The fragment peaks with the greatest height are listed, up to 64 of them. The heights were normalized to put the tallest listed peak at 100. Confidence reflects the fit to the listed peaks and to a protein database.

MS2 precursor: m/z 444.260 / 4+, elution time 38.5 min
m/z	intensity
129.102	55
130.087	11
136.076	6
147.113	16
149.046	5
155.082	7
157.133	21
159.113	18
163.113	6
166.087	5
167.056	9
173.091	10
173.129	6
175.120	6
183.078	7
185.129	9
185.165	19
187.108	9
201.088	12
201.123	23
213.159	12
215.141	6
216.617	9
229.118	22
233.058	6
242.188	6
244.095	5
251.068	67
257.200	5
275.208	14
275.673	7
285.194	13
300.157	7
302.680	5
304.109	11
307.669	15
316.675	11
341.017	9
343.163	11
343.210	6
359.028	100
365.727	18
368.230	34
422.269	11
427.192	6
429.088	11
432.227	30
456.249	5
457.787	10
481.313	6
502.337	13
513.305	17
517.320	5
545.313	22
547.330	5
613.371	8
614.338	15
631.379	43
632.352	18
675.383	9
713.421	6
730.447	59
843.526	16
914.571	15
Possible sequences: {"KGVM[+15.9949]LSVEAIVENLKK": "99%"}
Mods: oxidation on M4
Molecular formula: C78H140N20O24S
Monoisotopic mass: 1773.0070 Da
Matched intensity: 52%
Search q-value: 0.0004
Precursor neutral mass: 1773.011 Da
Stretches of unproven order: K1-V3, V7-E8, N13-L14
What each peak is:
129.102	55	y_1-H2O
130.087	11	y_1-NH3
136.076	6	unassigned
147.113	16	y_1
149.046	5	unassigned
155.082	7	unassigned
157.133	21	unassigned
159.113	18	unassigned
163.113	6	unassigned
166.087	5	unassigned
167.056	9	unassigned
173.091	10	unassigned
173.129	6	unassigned
175.120	6	unassigned
183.078	7	unassigned
185.129	9	unassigned
185.165	19	unassigned
187.108	9	unassigned
201.088	12	unassigned
201.123	23	unassigned
213.159	12	unassigned
215.141	6	unassigned
216.617	9	b_4++
229.118	22	unassigned
233.058	6	unassigned
242.188	6	unassigned
244.095	5	unassigned
251.068	67	unassigned
257.200	5	a_3
275.208	14	y_2
275.673	7	unassigned
285.194	13	b_3
300.157	7	int VEA
302.680	5	unassigned
304.109	11	unassigned
307.669	15	b_6-H2O++
316.675	11	b_6++
341.017	9	unassigned
343.163	11	int VEN
343.210	6	unassigned
359.028	100	unassigned
365.727	18	y_6++
368.230	34	b_4-CH4SO
422.269	11	y_7++
427.192	6	unassigned
429.088	11	unassigned
432.227	30	b_4
456.249	5	int IVEN
457.787	10	y_8++
481.313	6	b_5-CH4SO
502.337	13	y_4
513.305	17	y_9-H2O++
517.320	5	a_5
545.313	22	b_5
547.330	5	unassigned
613.371	8	y_5-H2O
614.338	15	b_6-H2O
631.379	43	y_5
632.352	18	b_6
675.383	9	unassigned
713.421	6	y_6-NH3
730.447	59	y_6
843.526	16	y_7
914.571	15	y_8

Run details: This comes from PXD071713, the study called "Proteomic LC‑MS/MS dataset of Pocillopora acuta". Species: Pocillopora acuta. The protease here was trypsin. Instrument: Q Exactive HF, HCD.